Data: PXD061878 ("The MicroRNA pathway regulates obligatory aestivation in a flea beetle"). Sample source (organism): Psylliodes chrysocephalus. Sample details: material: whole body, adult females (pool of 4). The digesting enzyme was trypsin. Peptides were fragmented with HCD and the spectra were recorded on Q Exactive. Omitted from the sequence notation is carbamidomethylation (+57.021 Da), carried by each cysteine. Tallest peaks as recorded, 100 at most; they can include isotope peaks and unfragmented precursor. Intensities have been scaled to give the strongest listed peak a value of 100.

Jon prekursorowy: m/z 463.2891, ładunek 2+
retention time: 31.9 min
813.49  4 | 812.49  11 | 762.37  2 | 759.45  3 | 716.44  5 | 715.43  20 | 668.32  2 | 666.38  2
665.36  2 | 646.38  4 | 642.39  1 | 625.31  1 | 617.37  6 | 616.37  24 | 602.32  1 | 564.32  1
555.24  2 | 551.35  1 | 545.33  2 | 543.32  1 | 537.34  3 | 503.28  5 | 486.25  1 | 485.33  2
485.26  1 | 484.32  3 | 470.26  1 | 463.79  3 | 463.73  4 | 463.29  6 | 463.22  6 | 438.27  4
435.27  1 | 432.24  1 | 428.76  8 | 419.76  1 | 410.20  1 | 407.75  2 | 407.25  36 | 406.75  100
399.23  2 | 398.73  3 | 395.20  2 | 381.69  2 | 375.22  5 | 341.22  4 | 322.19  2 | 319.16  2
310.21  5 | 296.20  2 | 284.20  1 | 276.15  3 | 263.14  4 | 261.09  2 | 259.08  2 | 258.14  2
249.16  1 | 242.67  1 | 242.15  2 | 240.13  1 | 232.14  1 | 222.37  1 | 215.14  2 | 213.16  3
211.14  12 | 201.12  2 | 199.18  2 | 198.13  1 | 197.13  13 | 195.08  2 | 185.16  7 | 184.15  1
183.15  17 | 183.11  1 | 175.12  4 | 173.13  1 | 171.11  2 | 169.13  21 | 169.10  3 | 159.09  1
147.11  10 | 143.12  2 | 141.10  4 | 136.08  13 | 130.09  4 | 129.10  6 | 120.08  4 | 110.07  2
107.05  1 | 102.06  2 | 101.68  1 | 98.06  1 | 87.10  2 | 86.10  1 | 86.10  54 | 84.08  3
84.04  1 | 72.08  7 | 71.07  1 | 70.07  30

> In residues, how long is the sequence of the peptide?
8 residues long.

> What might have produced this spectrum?
LPVLQVEK
Est. probability: 90%

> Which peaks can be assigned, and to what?
* 406.75 = y7 2+
* 86.10 = imm L/I
* 407.25 = y7 2+ iso1
* 70.07 = imm P
* 616.37 = y5
* 169.13 = int PV-CO
* 715.43 = y6
* 183.15 = a2
* 197.13 = int PV
* 211.14 = b2
* 812.49 = y7
* 147.11 = y1
* 185.16 = int VL-CO
* 72.08 = imm V
* 463.29 = precursor 2+
* 129.10 = y1-H2O
* 617.37 = y5 iso1
* 716.44 = y6 iso1
* 310.21 = b3
* 503.28 = y4
* 375.22 = y3
* 438.27 = int PVLQ
* 130.09 = y1-NH3
* 813.49 = y7 iso1
* 341.22 = int VLQ
* 213.16 = int VL
* 463.79 = precursor 2+ iso1
* 276.15 = y2
* 84.08 = imm K-NH3
* 102.06 = imm E
* 242.15 = int LQ
* 87.10 = imm L/I iso1
* 258.14 = y2-H2O
* 666.38 = int PVLQVE
* 407.75 = y7 2+ iso2
* 486.25 = y4-NH3
* 184.15 = a2 iso1
* 470.26 = int LQVE
* 84.04 = imm E-H2O
* 198.13 = int PV iso1
* 551.35 = b5
* 71.07 = imm P iso1
Apparently also in the isolation window: APITLIGDK/2 at m/z 464.28, with b2 169.10, y3 319.16, y4 432.24, y5 545.33, y6 646.38